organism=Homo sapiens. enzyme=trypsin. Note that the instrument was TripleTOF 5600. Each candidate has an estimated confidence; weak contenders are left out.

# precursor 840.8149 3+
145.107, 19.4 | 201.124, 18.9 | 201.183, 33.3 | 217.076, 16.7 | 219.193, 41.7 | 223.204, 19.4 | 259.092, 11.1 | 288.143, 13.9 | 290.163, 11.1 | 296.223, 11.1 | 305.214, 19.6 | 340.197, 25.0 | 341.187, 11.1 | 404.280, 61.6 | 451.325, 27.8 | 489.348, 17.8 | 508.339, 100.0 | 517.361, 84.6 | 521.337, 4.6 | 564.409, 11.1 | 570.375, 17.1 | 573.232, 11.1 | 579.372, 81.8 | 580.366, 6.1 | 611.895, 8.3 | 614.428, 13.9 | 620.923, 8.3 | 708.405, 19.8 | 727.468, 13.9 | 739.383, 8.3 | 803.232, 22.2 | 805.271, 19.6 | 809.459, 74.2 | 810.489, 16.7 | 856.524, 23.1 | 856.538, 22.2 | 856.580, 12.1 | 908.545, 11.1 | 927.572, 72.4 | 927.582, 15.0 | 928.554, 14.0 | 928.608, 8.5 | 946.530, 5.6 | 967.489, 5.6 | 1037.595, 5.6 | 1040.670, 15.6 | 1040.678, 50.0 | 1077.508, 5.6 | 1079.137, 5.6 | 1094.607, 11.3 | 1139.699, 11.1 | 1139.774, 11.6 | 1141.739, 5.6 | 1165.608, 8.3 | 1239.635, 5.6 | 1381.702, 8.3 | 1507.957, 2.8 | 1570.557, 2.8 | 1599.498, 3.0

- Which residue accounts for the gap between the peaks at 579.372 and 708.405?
  The distance between the peaks is 129.033, which fits the residue mass of glutamate (E), 129.043.

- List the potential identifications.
  [+304.2054]-VLPLEALVTDAGEVTEAGK[+304.2054]
Estimated confidence: almost certain
Other contenders: none

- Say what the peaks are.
  - VT internal, 201.12
- tag ion, 305.21
- b1, 404.28
- y1, 451.33
- y2, 508.34
- b2, 517.36
- y3, 579.37
- b3, 614.43
- y4, 708.41
- y5, 809.46
- b5, 856.54
- y6, 908.55
- b6, 927.58
- y7, 1037.60
- b7, 1040.67
- y8, 1094.61
- y11, 1381.70

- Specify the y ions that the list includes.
  y1, y2, y3, y4, y5, y6, y7, y8 and y11.

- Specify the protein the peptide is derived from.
  Stalled ribosome sensor GCN1 (GCN1, Q92616), residues 617 to 635.